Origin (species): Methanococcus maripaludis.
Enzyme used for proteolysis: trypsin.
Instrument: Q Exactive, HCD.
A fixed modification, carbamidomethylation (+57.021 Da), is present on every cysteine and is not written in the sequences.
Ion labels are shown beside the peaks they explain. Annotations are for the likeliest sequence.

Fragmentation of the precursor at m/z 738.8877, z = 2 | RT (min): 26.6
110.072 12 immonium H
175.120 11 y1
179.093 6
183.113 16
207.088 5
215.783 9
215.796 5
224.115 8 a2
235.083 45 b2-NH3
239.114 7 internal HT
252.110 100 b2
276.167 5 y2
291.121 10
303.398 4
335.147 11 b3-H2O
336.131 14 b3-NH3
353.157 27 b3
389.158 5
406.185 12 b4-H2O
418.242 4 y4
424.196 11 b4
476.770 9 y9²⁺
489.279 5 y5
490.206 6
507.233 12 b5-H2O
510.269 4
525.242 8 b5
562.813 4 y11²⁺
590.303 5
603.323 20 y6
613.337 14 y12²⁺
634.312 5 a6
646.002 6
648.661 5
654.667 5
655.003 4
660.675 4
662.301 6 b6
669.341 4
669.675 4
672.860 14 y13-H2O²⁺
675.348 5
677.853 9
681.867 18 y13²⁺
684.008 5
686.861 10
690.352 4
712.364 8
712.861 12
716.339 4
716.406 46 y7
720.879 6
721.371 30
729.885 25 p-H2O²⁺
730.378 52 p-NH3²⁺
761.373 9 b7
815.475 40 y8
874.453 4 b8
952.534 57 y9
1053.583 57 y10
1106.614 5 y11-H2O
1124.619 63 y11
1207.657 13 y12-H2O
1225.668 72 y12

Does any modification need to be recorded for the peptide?
No.

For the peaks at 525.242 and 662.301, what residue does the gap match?
For a gap of 137.059, the match is histidine (H), with residue mass 137.059.

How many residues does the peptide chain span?
Its length is 14 residues.

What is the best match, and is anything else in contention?
  NHTATHVINAAATR (0.99)

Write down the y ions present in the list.
y1, y2, y4, y5, y6, y7, y8, y9, y10, y11, y12 and y13.